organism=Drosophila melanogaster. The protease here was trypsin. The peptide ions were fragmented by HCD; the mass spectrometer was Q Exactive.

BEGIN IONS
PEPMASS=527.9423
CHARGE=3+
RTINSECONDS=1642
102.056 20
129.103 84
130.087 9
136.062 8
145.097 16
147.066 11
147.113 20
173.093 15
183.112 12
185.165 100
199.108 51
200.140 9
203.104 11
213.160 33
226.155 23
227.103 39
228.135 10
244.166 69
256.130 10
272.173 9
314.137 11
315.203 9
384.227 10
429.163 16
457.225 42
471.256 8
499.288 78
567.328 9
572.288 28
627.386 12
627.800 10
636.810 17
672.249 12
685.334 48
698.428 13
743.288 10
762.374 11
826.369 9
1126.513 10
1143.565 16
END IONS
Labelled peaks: y1 +K = 147.113, y2 +P = 244.166, y3 +A = 315.203, y5 +PS = 499.288, y6 +K = 627.386, y9^2 +NEA = 471.256, y11 +SD = 1143.565, y11^2 = 572.288, y12^2 +E = 636.810, y13^2 +P = 685.334, y13^3 = 457.225, b2 +IV = 213.160, y1-H2O = 129.103, y1-NH3 = 130.087, y2-H2O = 226.155, y4-H2O = 384.227, y12-H2O^2 = 627.800, a2 = 185.165, PE-CO internal = 199.108, AK internal = 200.140, PE internal = 227.103, PSA internal = 256.130, PES internal = 314.137, PESD internal = 429.163, PESDNE internal = 672.249, immonium E = 102.056
Peptide call: IVPESDNEAKPSAPK, probability 0.99
Chemical formula: C68H112N18O25; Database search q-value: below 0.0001; From protein: RNA polymerase II-associated protein 3 (spag, Q86PC1); Position in protein: 346-360